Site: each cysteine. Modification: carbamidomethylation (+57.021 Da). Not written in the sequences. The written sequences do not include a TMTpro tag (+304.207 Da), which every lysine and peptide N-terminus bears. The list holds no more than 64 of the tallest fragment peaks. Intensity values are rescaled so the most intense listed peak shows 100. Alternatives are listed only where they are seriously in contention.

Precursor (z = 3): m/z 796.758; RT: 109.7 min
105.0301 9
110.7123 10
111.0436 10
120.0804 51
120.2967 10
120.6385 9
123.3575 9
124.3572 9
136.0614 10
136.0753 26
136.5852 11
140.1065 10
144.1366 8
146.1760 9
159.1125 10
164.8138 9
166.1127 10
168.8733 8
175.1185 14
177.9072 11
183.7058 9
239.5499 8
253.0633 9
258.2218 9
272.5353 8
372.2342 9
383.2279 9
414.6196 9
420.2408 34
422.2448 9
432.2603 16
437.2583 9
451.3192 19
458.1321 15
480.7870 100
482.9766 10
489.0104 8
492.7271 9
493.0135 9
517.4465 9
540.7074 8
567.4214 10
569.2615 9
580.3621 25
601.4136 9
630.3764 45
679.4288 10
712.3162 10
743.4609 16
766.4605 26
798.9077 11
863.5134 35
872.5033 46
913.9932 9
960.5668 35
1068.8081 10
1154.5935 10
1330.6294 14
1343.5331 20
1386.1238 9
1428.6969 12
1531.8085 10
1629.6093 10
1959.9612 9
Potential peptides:
* DPLLEVY(+79.97)DVPPSVEK (0.99)
Chemical formula: C94[13C]14H173N18[15N]4O35P
Calculated monoisotopic mass: 2387.2522 Da
Intensity explained: 47%
Cleavages seen: 10 of 14
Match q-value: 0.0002
From protein: Breast cancer anti-estrogen resistance protein 1 (BCAR1, P56945)
Protein positions: 281-295
Observed mass: 2387.252 Da
Identified fragments:
105.0301 9 none
110.7123 10 none
111.0436 10 none
120.0804 51 none
120.2967 10 none
120.6385 9 none
123.3575 9 none
124.3572 9 none
136.0614 10 none
136.0753 26 Y immonium
136.5852 11 none
140.1065 10 none
144.1366 8 none
146.1760 9 none
159.1125 10 none
164.8138 9 none
166.1127 10 none
168.8733 8 none
175.1185 14 none
177.9072 11 none
183.7058 9 none
239.5499 8 none
253.0633 9 none
258.2218 9 none
272.5353 8 none
372.2342 9 none
383.2279 9 none
414.6196 9 none
420.2408 34 b1
422.2448 9 none
432.2603 16 y5++
437.2583 9 none
451.3192 19 y1
458.1321 15 int(VY(+79.97)D)
480.7870 100 y6++
482.9766 10 none
489.0104 8 none
492.7271 9 none
493.0135 9 none
517.4465 9 none
540.7074 8 none
567.4214 10 none
569.2615 9 none
580.3621 25 y2
601.4136 9 none
630.3764 45 b3
679.4288 10 y3
712.3162 10 none
743.4609 16 b4
766.4605 26 y4
798.9077 11 none
863.5134 35 y5
872.5033 46 b5
913.9932 9 none
960.5668 35 y6
1068.8081 10 none
1154.5935 10 none
1330.6294 14 none
1343.5331 20 none
1386.1238 9 none
1428.6969 12 b9
1531.8085 10 none
1629.6093 10 none
1959.9612 9 none

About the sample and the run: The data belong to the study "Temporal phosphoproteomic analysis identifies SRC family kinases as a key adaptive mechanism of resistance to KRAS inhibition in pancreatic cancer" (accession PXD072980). Sample source (organism): Homo sapiens. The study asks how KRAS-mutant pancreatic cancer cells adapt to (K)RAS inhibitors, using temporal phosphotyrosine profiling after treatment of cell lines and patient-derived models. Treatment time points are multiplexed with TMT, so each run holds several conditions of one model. Recorded for this sample: strain: SU.86.86; material: pancreatic cancer cells. Protein digestion was performed with trypsin. MS/MS on Orbitrap Exploris 480, fragmentation by HCD.